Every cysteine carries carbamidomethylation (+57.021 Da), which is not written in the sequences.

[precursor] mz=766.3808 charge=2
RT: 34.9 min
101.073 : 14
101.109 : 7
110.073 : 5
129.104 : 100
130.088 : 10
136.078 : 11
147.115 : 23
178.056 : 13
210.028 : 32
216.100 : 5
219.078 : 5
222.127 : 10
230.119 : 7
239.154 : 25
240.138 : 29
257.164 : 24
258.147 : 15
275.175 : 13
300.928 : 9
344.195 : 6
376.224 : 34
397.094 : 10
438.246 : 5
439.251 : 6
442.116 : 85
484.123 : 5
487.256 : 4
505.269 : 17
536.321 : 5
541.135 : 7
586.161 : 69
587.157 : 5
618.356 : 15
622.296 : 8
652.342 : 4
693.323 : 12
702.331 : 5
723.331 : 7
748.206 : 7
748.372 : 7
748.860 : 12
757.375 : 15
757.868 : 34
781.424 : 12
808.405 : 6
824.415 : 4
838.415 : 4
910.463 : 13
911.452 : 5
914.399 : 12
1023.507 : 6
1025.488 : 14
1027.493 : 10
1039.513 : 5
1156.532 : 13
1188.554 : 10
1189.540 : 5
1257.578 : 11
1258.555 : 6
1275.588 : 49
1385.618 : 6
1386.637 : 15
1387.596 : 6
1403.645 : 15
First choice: KQSYDEYLETQK (prob. 99%)
Theoretical neutral mass: 1530.7202 Da | Precursor mass error: +17.5 ppm | Explained intensity: 63% | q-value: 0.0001 | Source protein: ABC transporter ATP-binding protein (ykpA, A0A1D2KY73) | Order taken from the database: none
Ion assignments: [(101.073, "Imm-Q"), (101.109, "a1"), (129.104, "y1-18"), (130.088, "y1-17"), (136.078, "Imm-Y"), (147.115, "y1"), (216.100, "internal QS"), (230.119, "internal TQ"), (239.154, "b2-18"), (240.138, "b2-17"), (257.164, "b2"), (258.147, "y2-17"), (275.175, "y2"), (344.195, "b3"), (376.224, "y3"), (487.256, "y4-18"), (505.269, "y4"), (618.356, "y5"), (622.296, "b5"), (693.323, "b11(2+)"), (702.331, "y11(2+)"), (757.375, "parent-18(2+)"), (757.868, "parent-17(2+)"), (781.424, "y6"), (910.463, "y7"), (914.399, "b7"), (1025.488, "y8"), (1027.493, "b8"), (1156.532, "b9"), (1188.554, "y9"), (1257.578, "b10"), (1258.555, "y10-17"), (1275.588, "y10"), (1386.637, "y11-17"), (1403.645, "y11")]

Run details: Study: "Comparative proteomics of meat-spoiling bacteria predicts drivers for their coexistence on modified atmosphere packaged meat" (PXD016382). Conditions of this sample: material: bacterial cells; medium: meat simulation medium; time: exponential growth phase. The protease used was trypsin. Instrument used: Q Exactive HF-X. Fragmentation used: HCD.